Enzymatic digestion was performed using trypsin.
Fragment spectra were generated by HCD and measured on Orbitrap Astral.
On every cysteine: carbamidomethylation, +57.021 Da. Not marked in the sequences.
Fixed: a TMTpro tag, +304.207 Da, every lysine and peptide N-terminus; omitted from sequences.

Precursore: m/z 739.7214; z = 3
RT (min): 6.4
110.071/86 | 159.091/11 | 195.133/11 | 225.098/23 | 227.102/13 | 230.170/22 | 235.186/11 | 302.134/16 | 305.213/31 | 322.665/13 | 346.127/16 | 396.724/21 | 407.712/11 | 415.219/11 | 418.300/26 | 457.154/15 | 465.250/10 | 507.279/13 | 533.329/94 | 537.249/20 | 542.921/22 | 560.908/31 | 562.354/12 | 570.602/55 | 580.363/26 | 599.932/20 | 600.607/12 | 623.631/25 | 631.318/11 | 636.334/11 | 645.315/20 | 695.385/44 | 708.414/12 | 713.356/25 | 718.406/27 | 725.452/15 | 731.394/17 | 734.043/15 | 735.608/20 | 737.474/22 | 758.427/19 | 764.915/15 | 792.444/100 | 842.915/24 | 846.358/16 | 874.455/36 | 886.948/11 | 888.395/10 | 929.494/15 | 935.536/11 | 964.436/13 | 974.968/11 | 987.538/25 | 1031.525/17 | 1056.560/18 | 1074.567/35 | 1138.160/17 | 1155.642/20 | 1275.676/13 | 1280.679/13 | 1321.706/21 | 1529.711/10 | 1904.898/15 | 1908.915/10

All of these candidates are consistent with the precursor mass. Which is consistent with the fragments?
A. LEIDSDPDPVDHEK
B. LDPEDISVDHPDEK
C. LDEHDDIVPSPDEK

Which one? B, LDPEDISVDHPDEK.

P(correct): 99%
Identified fragments: 792.444: y4; 533.329: b2; 110.071: imm. H; 695.385: y3; 874.455: b5; 1074.567: b7; 305.213: tag ion; 418.300: b1; 580.363: y2; 713.356: b10^2; 987.538: b6; 842.915: y12^2; 396.724: y4^2; 1155.642: b8-H2O; 1056.560: b7-H2O; 302.134: int. SVD; 929.494: y5; 457.154: int. DPED; 734.043: prec-NH3^3; 227.102: int. PE; 562.354: y2-H2O; 415.219: int. DISV; 465.250: y5^2